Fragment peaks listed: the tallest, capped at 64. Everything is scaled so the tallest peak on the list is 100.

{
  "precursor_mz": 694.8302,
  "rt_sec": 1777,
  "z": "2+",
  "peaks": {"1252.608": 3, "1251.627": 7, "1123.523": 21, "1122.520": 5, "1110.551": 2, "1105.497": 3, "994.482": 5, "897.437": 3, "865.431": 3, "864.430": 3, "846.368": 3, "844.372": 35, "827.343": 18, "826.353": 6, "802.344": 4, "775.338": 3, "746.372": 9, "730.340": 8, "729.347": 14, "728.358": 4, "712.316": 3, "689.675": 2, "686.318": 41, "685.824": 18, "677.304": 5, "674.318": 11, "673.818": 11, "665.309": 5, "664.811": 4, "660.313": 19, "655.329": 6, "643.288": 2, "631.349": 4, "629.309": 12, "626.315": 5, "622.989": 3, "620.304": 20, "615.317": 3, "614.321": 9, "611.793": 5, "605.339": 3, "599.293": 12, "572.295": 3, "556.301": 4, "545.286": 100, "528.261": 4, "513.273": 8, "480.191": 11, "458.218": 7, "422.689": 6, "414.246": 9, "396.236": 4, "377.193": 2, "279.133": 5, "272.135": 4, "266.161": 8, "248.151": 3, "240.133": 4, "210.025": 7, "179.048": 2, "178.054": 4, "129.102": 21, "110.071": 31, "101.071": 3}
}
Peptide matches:
1. HKEEFRPN(+0.98)APY, 55%
Precursor neutral mass: 1387.646 Da
Peak assignments: 110.071 -> imm H, 248.151 -> b2-H2O, 266.161 -> b2, 279.133 -> y2, 377.193 -> b3-H2O, 626.315 -> y10 2+, 685.824 -> precursor-H2O 2+, 686.318 -> precursor-NH3 2+, 865.431 -> y7, 994.482 -> y8, 1105.497 -> y9-H2O, 1110.551 -> b9, 1123.523 -> y9, 1251.627 -> y10

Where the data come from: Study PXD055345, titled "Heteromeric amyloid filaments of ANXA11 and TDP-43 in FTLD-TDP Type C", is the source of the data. The analysed material came from Homo sapiens. Sample details: material: prefrontal cortex, sarkosyl-insoluble filament extract; clinical group: FTLD-TDP type C; extract: sarkosyl-insoluble, chymotrypsin digest; fraction: 2. The proteins underwent chymotrypsin digestion. The instrument was Q Exactive Plus, and the fragmentation method was HCD.